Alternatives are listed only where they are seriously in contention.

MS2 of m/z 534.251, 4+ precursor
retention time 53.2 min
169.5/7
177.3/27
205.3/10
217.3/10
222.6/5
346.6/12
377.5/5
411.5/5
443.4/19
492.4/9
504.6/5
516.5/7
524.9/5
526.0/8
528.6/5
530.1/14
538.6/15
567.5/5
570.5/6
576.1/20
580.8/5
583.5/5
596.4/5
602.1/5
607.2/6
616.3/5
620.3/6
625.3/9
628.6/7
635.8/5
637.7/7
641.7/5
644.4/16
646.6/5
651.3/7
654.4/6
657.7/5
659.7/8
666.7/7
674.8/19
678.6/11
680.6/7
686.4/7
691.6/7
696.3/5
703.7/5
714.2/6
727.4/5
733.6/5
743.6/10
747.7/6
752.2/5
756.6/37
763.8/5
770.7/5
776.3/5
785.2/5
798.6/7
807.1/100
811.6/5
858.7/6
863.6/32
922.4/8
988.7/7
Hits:
1. GFGFITYC[Carbamidomethyl]RPEDAKDAMR	confident, 99%
Modified residues: carbamidomethylation on C8
Intensity explained: 46%
Bond coverage: 9 of 17
Protein match: Cold-inducible RNA-binding protein-like (LOC110081132, A0A6J0U042)
Location: 48-65
Protein's organism: Pogona vitticeps
Marked peaks:
807.1 → y13++
756.6 → y12++
863.6 → y14++
576.1 → y14+++
674.8 → y11++
644.4 → y16+++
538.6 → y13+++
530.1 → prec-H2O++++
346.6 → y6++
205.3 → b4++ or b2
492.4 → y4
625.3 → y15+++
620.3 → y5

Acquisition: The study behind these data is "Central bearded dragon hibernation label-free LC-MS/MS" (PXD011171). Taxonomy: Pogona vitticeps. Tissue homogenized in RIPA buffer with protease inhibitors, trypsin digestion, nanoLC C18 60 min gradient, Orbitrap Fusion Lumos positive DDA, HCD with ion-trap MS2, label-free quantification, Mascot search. The digest was prepared with trypsin. MS/MS acquired on Orbitrap Fusion Lumos. Fragments were measured at unit resolution, so match them within 0.5 m/z.